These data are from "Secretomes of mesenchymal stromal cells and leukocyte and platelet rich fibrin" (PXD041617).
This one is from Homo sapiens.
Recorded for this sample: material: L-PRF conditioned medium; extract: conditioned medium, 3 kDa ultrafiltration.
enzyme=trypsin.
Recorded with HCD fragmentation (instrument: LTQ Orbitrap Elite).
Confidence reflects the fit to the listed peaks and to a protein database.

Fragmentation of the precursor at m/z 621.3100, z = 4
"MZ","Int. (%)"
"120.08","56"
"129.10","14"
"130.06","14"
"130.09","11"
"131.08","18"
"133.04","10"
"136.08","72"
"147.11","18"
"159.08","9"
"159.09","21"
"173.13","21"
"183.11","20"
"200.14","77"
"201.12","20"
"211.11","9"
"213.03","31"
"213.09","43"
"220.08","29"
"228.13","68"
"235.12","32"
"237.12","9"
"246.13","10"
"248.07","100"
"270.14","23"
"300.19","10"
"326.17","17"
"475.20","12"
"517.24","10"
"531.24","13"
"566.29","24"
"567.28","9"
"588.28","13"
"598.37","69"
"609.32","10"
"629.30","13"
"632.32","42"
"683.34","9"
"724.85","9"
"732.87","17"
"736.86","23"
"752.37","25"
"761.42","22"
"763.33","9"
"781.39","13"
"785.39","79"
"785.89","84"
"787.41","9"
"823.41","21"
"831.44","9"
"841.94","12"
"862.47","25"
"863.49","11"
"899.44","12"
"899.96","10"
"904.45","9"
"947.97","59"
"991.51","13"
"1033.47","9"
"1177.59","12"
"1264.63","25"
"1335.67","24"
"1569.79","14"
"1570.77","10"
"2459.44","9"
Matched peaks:
147.11 → y1
598.37 → y5
761.42 → y6
862.47 → y7
991.51 → y8
1177.59 → y9
1264.63 → y10
1335.67 → y11
736.86 → y12^2
1569.79 → y13
785.39 → y13^2
841.94 → y14^2
899.44 → y15^2
947.97 → y16^2
632.32 → y16^3
248.07 → b2
475.20 → b4
588.28 → b5
129.10 → y1-H2O
130.09 → y1-NH3
220.08 → a2
131.08 → AS-CO internal
159.08 → AS internal
200.14 → IN-CO internal
213.09 → PD internal
228.13 → IN internal
235.12 → PH internal
326.17 → LPD internal
133.04 → Imm-C(cam)
136.08 → Imm-Y
159.09 → Imm-W
785.89 → y13^2+i
Hits:
  SC[+57.0215]INLPDIPHASWETYPRPTK (confidence 99%)
Modifications: carbamidomethylation on C2
Share of listed intensity explained: 69%
Backbone bonds with an ion: 15 of 20
Species: Homo sapiens
Termini: one end was not made by the enzyme